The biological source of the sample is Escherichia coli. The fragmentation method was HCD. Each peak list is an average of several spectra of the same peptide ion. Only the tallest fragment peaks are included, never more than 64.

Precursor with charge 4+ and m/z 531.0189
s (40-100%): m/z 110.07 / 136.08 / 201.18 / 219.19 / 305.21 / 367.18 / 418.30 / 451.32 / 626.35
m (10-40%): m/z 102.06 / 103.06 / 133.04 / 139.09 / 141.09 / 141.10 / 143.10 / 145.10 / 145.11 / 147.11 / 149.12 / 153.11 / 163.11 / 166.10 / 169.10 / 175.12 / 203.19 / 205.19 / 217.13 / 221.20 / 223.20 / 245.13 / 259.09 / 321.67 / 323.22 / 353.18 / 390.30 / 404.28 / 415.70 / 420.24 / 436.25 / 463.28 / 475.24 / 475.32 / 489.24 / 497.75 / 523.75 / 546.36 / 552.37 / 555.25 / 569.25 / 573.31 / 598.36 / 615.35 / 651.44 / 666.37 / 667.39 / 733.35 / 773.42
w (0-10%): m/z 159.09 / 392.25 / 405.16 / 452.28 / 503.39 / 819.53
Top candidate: [+304.2054]-MHC[+57.0215]PFC[+57.0215]FAVDTK[+304.2054]
How sure: 99%
Mods: an iTRAQ 8-plex tag on the N-terminus, carbamidomethylation on C3, carbamidomethylation on C6 and an iTRAQ 8-plex tag on K12
Explained intensity: 30%
From protein: Transcriptional repressor NrdR (nrdR, P0A8D0)
Peak labels: 110.07 -> immonium H; 133.04 -> immonium C(cam); 305.21 -> cleaved tag; 367.18 -> b3++; 405.16 -> internal-C[+57.0215]PF; 415.70 -> b4++; 436.25 -> b1; 451.32 -> y1; 489.24 -> b5++; 552.37 -> y2; 569.25 -> b6++; 573.31 -> b2; 667.39 -> y3; 733.35 -> b3